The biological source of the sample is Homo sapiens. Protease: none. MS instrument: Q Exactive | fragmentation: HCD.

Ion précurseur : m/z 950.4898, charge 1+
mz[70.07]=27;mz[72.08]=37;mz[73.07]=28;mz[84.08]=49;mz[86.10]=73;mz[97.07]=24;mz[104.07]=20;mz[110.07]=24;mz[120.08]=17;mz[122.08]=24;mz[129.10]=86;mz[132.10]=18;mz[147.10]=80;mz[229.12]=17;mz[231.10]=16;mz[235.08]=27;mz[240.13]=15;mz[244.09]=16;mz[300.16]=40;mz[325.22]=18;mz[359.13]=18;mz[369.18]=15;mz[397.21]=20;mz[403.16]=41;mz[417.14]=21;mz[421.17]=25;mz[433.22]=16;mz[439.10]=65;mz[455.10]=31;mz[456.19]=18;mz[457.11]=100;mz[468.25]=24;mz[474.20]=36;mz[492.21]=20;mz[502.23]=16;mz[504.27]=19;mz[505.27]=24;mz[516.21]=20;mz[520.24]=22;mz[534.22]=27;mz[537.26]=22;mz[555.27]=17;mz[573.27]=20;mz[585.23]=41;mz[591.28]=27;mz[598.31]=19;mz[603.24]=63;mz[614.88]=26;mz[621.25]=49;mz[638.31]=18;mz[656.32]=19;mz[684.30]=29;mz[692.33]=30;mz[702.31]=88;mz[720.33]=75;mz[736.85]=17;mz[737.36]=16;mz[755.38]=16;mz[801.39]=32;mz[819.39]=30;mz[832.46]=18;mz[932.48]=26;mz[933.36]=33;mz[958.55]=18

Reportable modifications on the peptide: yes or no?
Affirmative: oxidation on M5.

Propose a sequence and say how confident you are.
VEASM(+15.99)SVVL (0.99)

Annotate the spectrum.
72.08 imm V, 86.10 imm L/I, 132.10 y1, 229.12 b2, 300.16 b3, 369.18 b4-H2O, 421.17 internal-SM(+15.99)SV, 516.21 b5-H2O, 534.22 b5, 603.24 b6-H2O, 621.25 b6, 692.33 a7, 702.31 b7-H2O, 720.33 b7, 801.39 b8-H2O, 819.39 b8, 932.48 parent-H2O

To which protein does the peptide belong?
All-trans-retinol 13,14-reductase (RETSAT, Q6NUM9), residues 494 to 502.

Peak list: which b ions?
b2, b3, b5, b6, b7 and b8.

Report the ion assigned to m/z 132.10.
The peak at m/z 132.10 is the ion y1, which here means the last residue (L), charge 1+.